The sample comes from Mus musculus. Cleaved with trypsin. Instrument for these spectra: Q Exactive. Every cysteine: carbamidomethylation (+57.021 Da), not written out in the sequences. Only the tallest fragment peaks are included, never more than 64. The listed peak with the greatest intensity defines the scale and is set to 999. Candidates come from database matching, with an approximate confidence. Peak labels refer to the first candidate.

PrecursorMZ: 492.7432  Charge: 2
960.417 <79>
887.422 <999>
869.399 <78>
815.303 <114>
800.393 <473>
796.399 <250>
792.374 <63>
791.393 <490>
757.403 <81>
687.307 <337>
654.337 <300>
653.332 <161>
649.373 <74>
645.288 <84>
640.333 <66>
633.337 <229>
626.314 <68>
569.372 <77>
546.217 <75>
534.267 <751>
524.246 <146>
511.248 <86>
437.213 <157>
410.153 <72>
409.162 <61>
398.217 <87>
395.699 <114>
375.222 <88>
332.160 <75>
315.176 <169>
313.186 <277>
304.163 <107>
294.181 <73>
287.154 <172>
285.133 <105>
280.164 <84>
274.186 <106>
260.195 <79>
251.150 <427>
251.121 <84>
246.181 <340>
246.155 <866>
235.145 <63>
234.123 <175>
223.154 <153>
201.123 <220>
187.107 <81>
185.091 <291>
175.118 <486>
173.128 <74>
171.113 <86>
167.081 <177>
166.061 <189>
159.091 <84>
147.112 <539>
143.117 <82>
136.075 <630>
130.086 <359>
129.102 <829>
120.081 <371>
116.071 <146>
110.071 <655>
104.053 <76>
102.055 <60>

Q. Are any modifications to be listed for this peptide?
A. No, none.

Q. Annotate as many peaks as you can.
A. y1 +R = 175.12; y2 +A = 246.16; y4 +YD = 524.25; y5 +Y = 687.31; y6 +L = 800.39; y7 +S = 887.42; b2 +PS = 185.09; b2-H2O = 167.08; b3-H2O = 280.16; imm Y = 136.08

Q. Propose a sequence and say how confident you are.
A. PSLYYDAR
How sure: 99%

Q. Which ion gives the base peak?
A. The signal at m/z 887.422 is annotated y7: the last 7 residues (SLYYDAR), charge 1+.

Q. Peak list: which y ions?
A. y1, y2, y4, y5, y6 and y7.

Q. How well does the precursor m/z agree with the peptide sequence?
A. Using the theoretical m/z of 492.7429, one obtains an error of +0.6 ppm.

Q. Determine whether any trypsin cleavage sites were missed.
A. No missed cleavages.